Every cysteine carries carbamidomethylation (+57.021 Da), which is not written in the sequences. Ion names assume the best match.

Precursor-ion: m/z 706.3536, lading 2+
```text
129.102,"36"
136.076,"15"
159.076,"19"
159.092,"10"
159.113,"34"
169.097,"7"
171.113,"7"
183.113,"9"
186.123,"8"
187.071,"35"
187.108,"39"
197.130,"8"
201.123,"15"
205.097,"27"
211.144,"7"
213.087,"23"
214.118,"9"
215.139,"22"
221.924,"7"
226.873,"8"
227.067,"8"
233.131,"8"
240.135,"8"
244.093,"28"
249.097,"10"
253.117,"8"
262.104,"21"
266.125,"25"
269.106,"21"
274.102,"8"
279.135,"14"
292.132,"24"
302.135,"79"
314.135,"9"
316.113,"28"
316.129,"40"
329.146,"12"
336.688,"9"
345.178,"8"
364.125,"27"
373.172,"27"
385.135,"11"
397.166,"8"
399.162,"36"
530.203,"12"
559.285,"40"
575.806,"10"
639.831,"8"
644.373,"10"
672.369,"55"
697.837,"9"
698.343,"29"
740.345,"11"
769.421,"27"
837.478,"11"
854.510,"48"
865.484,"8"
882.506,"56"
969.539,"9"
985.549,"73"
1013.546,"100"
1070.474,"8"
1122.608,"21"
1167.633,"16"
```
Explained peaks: y2-H2O at 244.093, y2 at 262.104, b6^2 at 336.688, internal MHQ at 397.166, y3 at 399.162, y4 at 530.203, b5 at 559.285, b10^2 at 575.806, b11^2 at 639.831, a6 at 644.373, b6 at 672.369, p-NH3^2 at 697.837, y6 at 740.345, b7 at 769.421, a8 at 854.510, b8-NH3 at 865.484, b8 at 882.506, a9 at 985.549, b9 at 1013.546
Assignment: RSVSELPIMHQD (near certain)
Formula: C59H98N18O20S | Matched intensity: 41% | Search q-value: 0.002 | Precursor neutral mass: 1410.693 Da

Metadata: The sample was obtained from Caenorhabditis elegans. Cleavage enzyme: chymotrypsin.